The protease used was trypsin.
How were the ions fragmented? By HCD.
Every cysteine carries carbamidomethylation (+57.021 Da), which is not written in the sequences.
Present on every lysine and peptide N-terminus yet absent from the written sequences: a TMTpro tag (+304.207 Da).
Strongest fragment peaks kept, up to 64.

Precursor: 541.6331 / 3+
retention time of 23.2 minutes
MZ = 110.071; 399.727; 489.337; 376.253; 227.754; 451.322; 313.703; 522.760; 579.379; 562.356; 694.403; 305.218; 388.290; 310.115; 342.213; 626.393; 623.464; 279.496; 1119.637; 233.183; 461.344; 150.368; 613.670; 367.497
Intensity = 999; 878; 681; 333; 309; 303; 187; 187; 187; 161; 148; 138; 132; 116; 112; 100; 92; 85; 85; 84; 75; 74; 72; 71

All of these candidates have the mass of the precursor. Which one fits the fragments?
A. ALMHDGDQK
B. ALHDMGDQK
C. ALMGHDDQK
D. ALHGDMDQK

D
Matching the b and y ions to the spectrum gives 6 for A, 8 for B, 6 for C and 10 for D.

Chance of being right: 99%
Identified fragments: y1 at 451.322 | y2 at 579.379 | y3 at 694.403 | b1 at 376.253 | b2 at 489.337 | b3 at 626.393 | b3^2+ at 313.703 | b4^2+ at 342.213 | b5^2+ at 399.727 | b7^2+ at 522.760 | y2-NH3 at 562.356 | a2 at 461.344 | int(HGD) at 310.115 | imm. H at 110.071 | intact tag at 305.218